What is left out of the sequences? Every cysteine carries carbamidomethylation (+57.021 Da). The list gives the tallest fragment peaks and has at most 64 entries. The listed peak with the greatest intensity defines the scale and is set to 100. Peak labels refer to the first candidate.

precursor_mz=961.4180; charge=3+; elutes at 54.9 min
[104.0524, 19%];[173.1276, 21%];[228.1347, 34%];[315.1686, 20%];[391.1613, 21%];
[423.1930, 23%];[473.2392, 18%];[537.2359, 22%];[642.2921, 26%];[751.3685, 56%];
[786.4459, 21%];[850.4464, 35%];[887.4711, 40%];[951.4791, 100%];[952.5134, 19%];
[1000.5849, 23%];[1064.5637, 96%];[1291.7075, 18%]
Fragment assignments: no assignments
Possible identities: no peptide assigned

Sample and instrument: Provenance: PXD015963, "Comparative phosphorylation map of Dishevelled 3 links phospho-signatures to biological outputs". The sample was sourced from Homo sapiens. Recorded for this sample: strain: HEK293T; material: cells, anti-FLAG immunoprecipitate (DVL3 gel band); genotype: FLAG-DVL3 overexpression; treatment: Aurora A co-expression; extract: TiO2 phosphopeptide enrichment. Peptides were produced with trypsin as the protease. The fragmentation method was HCD, and the measurements were made on LTQ Orbitrap Elite.